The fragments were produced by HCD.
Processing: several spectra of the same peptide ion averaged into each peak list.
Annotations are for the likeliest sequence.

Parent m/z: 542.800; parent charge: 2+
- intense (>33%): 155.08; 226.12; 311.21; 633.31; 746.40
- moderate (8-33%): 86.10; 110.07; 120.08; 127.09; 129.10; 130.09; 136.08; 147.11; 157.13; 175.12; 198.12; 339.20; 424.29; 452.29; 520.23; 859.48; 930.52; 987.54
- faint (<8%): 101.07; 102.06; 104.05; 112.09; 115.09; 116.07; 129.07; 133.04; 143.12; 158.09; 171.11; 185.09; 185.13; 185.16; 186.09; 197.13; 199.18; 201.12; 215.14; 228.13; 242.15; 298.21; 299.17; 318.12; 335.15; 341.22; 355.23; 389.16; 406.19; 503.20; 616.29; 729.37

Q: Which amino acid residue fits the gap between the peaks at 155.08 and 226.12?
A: A gap of 71.04 fits alanine (A), residue mass 71.04.

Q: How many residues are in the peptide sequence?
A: Peptide length = 10 residues.

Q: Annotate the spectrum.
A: 226.12 = b3 | 746.40 = y6 | 155.08 = b2 | 633.31 = y5 | 311.21 = a4 | 86.10 = imm(L/I) | 339.20 = b4 | 987.54 = y9 | 175.12 = y1 | 520.23 = y4 | 859.48 = y7 | 127.09 = a2 | 930.52 = y8 | 452.29 = b5 | 157.13 = int(AI-CO) | 424.29 = a5 | 198.12 = a3 | 318.12 = y2-NH3 | 406.19 = y3 | 503.20 = y4-NH3 | 101.07 = int(GA-CO) | 242.15 = int(GAI) | 158.09 = y1-NH3 | 185.13 = int(AI) | 112.09 = imm(R-NH3) | 389.16 = y3-NH3 | 335.15 = y2 | 341.22 = int(LIN) | 355.23 = int(GAIL) | 228.13 = int(IN) | 129.07 = int(GA) | 616.29 = y5-NH3 | 133.04 = imm(C(cam)) | 299.17 = int(INA) | 186.09 = int(NA) | 729.37 = y6-NH3 | 298.21 = int(AIL)

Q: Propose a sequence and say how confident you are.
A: PGAILINAC[+57.0215]R, 0.99